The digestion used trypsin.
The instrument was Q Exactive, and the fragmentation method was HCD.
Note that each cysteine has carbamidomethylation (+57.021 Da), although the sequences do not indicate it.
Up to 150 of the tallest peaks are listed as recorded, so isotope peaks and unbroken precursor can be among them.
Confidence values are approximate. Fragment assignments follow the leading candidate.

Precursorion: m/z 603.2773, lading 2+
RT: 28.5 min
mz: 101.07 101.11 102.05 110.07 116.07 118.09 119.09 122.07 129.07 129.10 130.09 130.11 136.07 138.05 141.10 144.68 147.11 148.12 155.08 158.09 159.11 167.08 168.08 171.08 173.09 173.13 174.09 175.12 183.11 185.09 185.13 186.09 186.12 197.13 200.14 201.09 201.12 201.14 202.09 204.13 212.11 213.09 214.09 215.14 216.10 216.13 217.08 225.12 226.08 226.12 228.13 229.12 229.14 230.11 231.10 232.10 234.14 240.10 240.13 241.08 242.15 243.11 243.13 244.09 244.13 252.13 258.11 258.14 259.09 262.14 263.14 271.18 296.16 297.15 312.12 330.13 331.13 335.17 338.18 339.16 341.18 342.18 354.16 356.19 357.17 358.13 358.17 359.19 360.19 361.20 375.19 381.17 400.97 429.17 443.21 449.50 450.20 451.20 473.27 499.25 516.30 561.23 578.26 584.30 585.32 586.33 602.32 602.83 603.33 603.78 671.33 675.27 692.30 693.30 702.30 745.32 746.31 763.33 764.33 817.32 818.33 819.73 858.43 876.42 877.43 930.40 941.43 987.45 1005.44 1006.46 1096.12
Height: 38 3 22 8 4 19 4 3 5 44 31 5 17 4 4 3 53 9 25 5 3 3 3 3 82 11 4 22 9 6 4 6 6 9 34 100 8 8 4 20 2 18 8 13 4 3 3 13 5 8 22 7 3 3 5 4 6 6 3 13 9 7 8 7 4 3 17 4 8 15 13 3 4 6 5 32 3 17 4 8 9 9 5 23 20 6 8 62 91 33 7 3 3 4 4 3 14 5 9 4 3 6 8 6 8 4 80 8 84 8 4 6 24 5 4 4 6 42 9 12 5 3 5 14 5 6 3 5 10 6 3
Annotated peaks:
- 147.11: y1
- 204.13: y2
- 335.17: y3
- 450.20: y4
- 578.26: y5
- 692.30: y6
- 763.33: y7
- 876.42: y8
- 201.09: b2
- 330.13: b3
- 443.21: b4
- 129.10: y1-18
- 130.09: y1-17
- 186.12: y2-18
- 561.23: y5-17
- 675.27: y6-17
- 745.32: y7-18
- 746.31: y7-17
- 987.45: y9-18
- 312.12: b3-18
- 173.09: a2
- 358.13: NQD internal
- 429.17: ANQD internal
- 101.07: Q immonium
- 101.11: K immonium
- 102.05: E immonium
- 130.11: y1-18 iso1
- 148.12: y1 iso1
- 174.09: a2 iso1
- 202.09: b2 iso1
- 331.13: b3 iso1
- 451.20: y4 iso1
- 693.30: y6 iso1
- 764.33: y7 iso1
- 877.43: y8 iso1
Peptide: AEELANQDMGK, 99%
Mods: none; Molecular formula: C48H80N14O20S; Precursor mass error: +0.5 ppm; Bonds covered: 9 of 10; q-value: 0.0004; Neutral mass: 1204.540 Da